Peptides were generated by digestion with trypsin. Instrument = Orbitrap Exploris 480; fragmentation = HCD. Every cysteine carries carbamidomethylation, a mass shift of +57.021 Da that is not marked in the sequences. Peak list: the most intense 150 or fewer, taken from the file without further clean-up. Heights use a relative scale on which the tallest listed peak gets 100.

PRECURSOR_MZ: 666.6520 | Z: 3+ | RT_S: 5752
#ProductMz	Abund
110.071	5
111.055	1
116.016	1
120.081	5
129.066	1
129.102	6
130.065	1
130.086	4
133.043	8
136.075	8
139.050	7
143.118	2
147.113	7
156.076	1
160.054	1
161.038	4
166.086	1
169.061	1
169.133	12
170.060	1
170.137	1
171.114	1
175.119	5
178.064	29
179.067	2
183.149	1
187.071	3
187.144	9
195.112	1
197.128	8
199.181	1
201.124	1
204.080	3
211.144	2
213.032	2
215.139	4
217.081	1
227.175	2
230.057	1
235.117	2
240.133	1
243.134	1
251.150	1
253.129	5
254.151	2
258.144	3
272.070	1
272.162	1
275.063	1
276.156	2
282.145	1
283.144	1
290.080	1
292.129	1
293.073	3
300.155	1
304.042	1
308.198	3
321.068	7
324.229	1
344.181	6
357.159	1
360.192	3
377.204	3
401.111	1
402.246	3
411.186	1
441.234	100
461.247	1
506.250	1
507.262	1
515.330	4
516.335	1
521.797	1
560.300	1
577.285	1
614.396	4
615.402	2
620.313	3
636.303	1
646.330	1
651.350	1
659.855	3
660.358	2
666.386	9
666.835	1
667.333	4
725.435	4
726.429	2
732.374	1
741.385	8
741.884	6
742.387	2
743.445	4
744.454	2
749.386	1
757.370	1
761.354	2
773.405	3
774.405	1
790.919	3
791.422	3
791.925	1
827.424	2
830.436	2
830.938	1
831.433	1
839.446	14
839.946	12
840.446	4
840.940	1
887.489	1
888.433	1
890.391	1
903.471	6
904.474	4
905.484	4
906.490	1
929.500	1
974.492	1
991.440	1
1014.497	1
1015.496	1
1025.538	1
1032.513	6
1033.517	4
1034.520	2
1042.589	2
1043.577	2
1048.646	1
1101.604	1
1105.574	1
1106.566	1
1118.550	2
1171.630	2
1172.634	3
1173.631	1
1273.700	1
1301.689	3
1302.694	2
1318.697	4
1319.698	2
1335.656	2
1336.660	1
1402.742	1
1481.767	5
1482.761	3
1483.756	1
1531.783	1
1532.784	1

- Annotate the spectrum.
  839.446 is y14^2; 839.946 is y14^2 M+1; 136.075 is imm(Y); 133.043 is a1; 741.385 is y12^2; 147.113 is y1; 321.068 is b2; 129.102 is y1-18; 741.884 is y12^2 M+1; 120.081 is imm(F); 1481.767 is y12; 840.446 is y14^2 M+2; 130.086 is y1-17; 1318.697 is y11; 791.422 is y13^2 M+1; 377.204 is y3; 773.405 is y7; 790.919 is y13^2; 1482.761 is y12 M+1; 258.144 is y2-18; 1172.634 is y10 M+1; 360.192 is internal PVY; 293.073 is a2; 659.855 is y11^2; 1042.589 is y9; 1171.630 is y10; 276.156 is y2; 1319.698 is y11 M+1; 742.387 is y12^2 M+2; 660.358 is y11^2 M+1; 830.436 is y14-18^2; 577.285 is y5; 840.940 is y14^2 M+3; 1173.631 is y10 M+2; 506.250 is y4; 357.159 is internal CPV; 830.938 is y14-18^2 M+1; 521.797 is y9^2; 749.386 is internal PVYFEL; 791.925 is y13^2 M+2; 1483.756 is y12 M+2; 300.155 is internal VAE; 636.303 is internal PVYFE; 507.262 is internal PVYF; 282.145 is internal VAE-18; 831.433 is y14-18^2 M+2; 774.405 is y7 M+1; 732.374 is y12-18^2; 929.500 is y8

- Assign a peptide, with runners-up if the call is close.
  1) CCPVYFELRPVAETEK - high

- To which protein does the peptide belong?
  Chromatin assembly factor 1 subunit B (Chaf1b, Q9D0N7), residues 293 to 308.

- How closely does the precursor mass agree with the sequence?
  With a calculated m/z of 666.6535, the error comes to -2.2 ppm.